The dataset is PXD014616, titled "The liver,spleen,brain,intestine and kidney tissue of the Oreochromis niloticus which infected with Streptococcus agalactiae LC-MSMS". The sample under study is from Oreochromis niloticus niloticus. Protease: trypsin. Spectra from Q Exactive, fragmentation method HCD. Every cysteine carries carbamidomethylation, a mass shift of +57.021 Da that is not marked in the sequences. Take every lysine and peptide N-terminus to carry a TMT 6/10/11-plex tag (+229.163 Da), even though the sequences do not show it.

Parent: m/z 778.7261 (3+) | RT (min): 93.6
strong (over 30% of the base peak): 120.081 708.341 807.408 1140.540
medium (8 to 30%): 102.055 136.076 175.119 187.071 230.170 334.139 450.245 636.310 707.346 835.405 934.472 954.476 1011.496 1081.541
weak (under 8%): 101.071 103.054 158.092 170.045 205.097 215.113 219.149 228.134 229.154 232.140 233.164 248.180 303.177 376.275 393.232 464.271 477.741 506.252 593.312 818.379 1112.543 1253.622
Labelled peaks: F immonium at 120.081, b4+ at 708.341, b5+ at 807.408, b8+ at 1140.540, y7+ at 707.346, y6+ at 636.310, y8+ at 835.405, int(GE) at 187.071, y9+ at 934.472, y10+ at 1081.541, E immonium at 102.055, int(FGE) at 334.139, b6+ at 954.476, y4+ at 450.245, b7+ at 1011.496, y1+ at 175.119, Y immonium at 136.076, whole tag at 230.170, int(FG) at 205.097, b9+ at 1253.622, y2+ at 232.140, y8-NH3+ at 818.379, y1-NH3+ at 158.092, a8+ at 1112.543, y3+ at 303.177, int(VQ) at 228.134, Q immonium at 101.071, b1+ at 393.232, b2+ at 464.271, b3+ at 593.312, y2-NH3+ at 215.113
Candidate peptides:
1) YAEDVFGELFVQAGEFAGR, 99%
Modifications: only the fixed ones | Precursor mass error: +1.4 ppm | Matched intensity: 92% | Bonds covered: 17 of 18 | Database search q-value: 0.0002 | Protein match: Wiskott-Aldrich syndrome protein family member (WASF2, I3J1P8) | Residues whose order the peaks leave open: G14-E15